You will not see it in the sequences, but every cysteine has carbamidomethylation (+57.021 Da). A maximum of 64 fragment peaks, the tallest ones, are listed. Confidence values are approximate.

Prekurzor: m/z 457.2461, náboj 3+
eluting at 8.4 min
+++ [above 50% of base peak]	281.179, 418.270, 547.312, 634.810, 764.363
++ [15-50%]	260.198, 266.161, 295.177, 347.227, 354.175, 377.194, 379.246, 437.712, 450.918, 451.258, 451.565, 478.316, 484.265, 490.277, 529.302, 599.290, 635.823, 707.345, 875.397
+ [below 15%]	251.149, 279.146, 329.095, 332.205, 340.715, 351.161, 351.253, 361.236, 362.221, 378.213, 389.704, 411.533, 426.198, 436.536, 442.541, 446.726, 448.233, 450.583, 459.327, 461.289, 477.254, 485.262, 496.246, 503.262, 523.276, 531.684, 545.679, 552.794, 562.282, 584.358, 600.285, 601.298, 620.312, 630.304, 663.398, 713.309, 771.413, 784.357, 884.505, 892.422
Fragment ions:
- y2, 260.20
- y3, 347.23
- y4, 418.27
- y5, 547.31
- y6, 707.35
- y6++, 354.18
- y7, 764.36
- y8, 892.42
- y9++, 496.25
- y10++, 552.79
- b2, 266.16
- b3, 379.25
- b4, 478.32
- b6, 663.40
- b6++, 332.21
- y5-H2O, 529.30
- y8-NH3, 875.40
- y8-H2O++, 437.71
- b3-H2O, 361.24
- b3-NH3, 362.22
- b4-NH3, 461.29
- b5-NH3++, 295.18
- a3, 351.25
- int(HI), 251.15
Call: KHIVQGCEASLK (very high, 99%)
Modified residues: only the fixed ones
Elemental formula: C58H100N18O18S
Mass error: -1.4 ppm
Share of listed intensity explained: 50%
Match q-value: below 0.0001
From protein: Oxidoreductase, aldo/keto reductase family (MXAN_4003, Q1D590)
Neutral mass: 1368.716 Da

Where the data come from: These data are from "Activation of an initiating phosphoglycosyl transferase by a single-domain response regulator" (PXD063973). The biological source of the sample is Myxococcus xanthus DK 1622. Digestion was done with trypsin. Instrument: Orbitrap Exploris 480; fragmentation: HCD.